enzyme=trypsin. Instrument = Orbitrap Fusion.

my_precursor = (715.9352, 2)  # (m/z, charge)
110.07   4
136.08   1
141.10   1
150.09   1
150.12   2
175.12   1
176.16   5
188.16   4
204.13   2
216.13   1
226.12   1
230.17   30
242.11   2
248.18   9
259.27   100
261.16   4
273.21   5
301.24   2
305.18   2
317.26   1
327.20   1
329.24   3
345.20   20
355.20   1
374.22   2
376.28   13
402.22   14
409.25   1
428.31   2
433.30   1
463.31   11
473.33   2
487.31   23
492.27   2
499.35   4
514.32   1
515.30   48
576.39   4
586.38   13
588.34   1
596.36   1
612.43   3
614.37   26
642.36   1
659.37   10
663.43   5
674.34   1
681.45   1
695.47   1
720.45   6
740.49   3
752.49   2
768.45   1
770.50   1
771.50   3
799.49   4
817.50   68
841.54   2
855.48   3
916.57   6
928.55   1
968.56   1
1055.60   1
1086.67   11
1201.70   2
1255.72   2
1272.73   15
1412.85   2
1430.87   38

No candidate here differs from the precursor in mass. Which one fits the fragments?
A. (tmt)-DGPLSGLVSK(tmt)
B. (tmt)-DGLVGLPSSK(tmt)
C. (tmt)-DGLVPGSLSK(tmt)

C. Series b and y, matched ions: 7 for A, 12 for B and 17 for C.

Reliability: 99%
Peak assignments: 230.17: intact tag, 242.11: int(PGS), 345.20: b1, 355.20: int(PGSL), 374.22: a2, 376.28: y1, 402.22: b2, 409.25: y6^2, 463.31: y2, 487.31: a3, 515.30: b3, 576.39: y3, 586.38: a4, 596.36: b4-H2O, 614.37: b4, 663.43: y4, 720.45: y5, 768.45: b6, 799.49: y6-H2O, 817.50: y6, 855.48: b7, 916.57: y7, 968.56: b8, 1055.60: b9, 1086.67: y9, 1430.87: precursor